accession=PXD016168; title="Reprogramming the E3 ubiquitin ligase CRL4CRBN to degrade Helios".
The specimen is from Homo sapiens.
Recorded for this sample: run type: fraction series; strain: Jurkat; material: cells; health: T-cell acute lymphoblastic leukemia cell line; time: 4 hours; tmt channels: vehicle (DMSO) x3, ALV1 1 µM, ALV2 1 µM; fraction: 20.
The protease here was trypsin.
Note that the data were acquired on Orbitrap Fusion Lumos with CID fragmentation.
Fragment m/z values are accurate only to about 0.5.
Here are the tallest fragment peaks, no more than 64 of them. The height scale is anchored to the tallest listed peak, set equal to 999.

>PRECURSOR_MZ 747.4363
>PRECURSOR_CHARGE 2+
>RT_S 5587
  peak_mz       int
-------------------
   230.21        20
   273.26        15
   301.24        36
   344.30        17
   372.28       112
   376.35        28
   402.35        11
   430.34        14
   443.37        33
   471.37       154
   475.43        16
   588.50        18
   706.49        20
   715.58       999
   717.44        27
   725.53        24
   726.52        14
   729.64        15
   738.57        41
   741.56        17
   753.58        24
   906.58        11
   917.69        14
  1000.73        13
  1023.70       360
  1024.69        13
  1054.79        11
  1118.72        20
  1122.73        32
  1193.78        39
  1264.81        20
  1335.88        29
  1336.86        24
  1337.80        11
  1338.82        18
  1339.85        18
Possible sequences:
* (tmt)-SIM(ox)AEELVK(tmt) (good)
Mods: a TMT 6/10/11-plex tag on the N-terminus, oxidation on M3 and a TMT 6/10/11-plex tag on K9
Chemical formula: C60[13C]8H118N12[15N]2O20S
From protein: TATA element modulatory factor (TMF1, P82094)
Protein positions: 1015-1023
Species: Homo sapiens
Observed mass: 1492.858 Da
Order not shown by the fragments: S1-I2, M3-E5
Peaks accounted for:
376.35  y1
402.35  a2
430.34  b2
475.43  y2
588.50  y3
717.44  y4
738.57  prec-H2O++
906.58  b6
1118.72  b8